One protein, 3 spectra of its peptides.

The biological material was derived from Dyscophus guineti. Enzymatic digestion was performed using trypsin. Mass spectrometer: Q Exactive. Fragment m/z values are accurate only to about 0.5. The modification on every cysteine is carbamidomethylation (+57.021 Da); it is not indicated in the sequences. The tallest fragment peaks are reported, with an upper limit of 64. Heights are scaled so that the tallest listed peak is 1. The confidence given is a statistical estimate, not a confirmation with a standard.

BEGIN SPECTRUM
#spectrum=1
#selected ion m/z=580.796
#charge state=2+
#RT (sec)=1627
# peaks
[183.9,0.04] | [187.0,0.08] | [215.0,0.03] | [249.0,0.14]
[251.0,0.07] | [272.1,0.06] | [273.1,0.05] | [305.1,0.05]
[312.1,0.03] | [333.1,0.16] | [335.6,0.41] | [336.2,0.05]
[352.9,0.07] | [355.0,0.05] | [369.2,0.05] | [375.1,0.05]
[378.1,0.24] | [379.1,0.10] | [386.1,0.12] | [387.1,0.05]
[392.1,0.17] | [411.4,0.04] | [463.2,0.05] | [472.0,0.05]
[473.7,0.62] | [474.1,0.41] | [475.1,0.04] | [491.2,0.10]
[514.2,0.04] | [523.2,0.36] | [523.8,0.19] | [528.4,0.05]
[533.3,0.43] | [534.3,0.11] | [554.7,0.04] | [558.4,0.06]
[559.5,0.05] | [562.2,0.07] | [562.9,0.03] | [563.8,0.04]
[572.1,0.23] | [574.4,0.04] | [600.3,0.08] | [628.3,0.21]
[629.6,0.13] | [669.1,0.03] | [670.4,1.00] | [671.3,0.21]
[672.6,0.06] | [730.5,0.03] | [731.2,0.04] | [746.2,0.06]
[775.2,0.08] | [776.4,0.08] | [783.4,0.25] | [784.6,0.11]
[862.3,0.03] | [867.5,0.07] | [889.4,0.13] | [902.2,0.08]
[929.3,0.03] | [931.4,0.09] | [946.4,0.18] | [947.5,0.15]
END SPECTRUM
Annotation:
* 272.1 = y_2
* 386.1 = y_3
* 533.3 = y_4
* 670.4 = y_5
* 335.6 = y_5^2+
* 783.4 = y_6
* 392.1 = y_6^2+
* 946.4 = y_7
* 473.7 = y_7^2+
* 523.2 = y_8^2+
* 215.0 = b_2
* 378.1 = b_3
* 491.2 = b_4
* 628.3 = b_5
* 775.2 = b_6
* 889.4 = b_7
* 369.2 = y_3-NH3
* 187.0 = a_2
* 463.2 = a_4
* 600.3 = a_5
* 572.1 = parent-H2O^2+
* 534.3 = y_4 13C
* 671.3 = y_5 13C
* 784.6 = y_6 13C
Peptide call: DVYLHFNPR
Conf.: very high

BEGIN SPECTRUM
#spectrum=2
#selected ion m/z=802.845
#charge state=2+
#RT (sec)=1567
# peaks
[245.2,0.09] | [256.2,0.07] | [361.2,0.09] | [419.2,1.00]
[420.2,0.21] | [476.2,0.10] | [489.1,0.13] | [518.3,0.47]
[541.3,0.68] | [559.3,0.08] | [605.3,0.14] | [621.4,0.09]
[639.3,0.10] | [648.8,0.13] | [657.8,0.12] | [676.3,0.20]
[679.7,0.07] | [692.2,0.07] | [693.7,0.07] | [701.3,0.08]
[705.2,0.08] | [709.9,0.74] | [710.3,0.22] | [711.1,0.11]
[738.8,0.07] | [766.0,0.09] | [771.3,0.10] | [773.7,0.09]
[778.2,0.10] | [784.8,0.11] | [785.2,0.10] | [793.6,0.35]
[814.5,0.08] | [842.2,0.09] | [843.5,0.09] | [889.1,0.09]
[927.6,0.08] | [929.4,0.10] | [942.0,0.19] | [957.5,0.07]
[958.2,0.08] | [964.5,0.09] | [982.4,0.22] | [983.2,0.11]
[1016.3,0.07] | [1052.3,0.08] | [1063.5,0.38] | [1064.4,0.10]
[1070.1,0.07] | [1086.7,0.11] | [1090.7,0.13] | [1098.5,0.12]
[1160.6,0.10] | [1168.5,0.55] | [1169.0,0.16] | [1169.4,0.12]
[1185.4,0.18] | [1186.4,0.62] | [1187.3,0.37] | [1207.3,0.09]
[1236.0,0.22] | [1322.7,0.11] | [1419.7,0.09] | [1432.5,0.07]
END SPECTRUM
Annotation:
* 419.2 = y_3
* 518.3 = y_4
* 605.3 = y_5
* 676.3 = y_6
* 476.2 = y_8^2+
* 1185.4 = y_10
* 738.8 = y_12^2+
* 420.2 = b_4
* 929.4 = b_8
* 1186.4 = b_11
* 982.4 = b_9-H2O
* 1168.5 = b_11-H2O or y_10-NH3
* 793.6 = parent-H2O^2+
* 983.2 = b_9-H2O 13C
* 1187.3 = b_11 13C
Peptide call: AGYQM(ox)SCDASVPFR
Conf.: high

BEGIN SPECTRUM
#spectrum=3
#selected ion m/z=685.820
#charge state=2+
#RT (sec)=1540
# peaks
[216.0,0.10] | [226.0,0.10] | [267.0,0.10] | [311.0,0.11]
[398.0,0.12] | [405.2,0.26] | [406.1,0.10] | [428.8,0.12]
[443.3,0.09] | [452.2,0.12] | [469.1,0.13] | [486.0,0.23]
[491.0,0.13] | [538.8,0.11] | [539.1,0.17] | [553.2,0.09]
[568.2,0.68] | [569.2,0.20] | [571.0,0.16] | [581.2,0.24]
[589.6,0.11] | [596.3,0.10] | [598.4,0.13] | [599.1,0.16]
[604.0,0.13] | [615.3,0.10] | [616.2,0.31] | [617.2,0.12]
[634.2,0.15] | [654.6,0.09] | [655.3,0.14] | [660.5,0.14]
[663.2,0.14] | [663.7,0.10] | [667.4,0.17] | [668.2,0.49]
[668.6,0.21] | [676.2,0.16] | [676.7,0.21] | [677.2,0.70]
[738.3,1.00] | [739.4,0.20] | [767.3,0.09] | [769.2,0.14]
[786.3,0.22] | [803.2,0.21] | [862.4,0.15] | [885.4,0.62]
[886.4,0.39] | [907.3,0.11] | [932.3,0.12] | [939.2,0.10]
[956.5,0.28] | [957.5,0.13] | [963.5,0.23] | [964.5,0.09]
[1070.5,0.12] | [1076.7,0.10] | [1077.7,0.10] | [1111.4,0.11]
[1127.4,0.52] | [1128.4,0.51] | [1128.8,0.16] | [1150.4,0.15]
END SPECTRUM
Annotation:
* 405.2 = y_4
* 568.2 = y_5
* 738.3 = y_7
* 885.4 = y_8
* 443.3 = y_8^2+
* 956.5 = y_9
* 1070.5 = y_10
* 1127.4 = y_11
* 486.0 = b_5
* 226.0 = b_2-H2O
* 398.0 = b_4-NH3
* 469.1 = b_5-NH3
* 615.3 = b_6-H2O
* 616.2 = b_6-NH3
* 786.3 = b_8-NH3
* 216.0 = a_2
* 677.2 = parent-H2O^2+
* 569.2 = y_5 13C
* 617.2 = b_6-NH3 13C
* 739.4 = y_7 13C
* 886.4 = y_8 13C
* 957.5 = y_9 13C
Peptide call: NEGNAFGIYSNGK
Conf.: very high

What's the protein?
Galectin (A0AAU7BBU7).

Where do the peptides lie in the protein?
AGYQMSCDASVPFR (5-18), DVYLHFNPR (55-63), NEGNAFGIYSNGK (103-115).

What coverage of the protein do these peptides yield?
Residue count: 36 covered of 145 total (25%).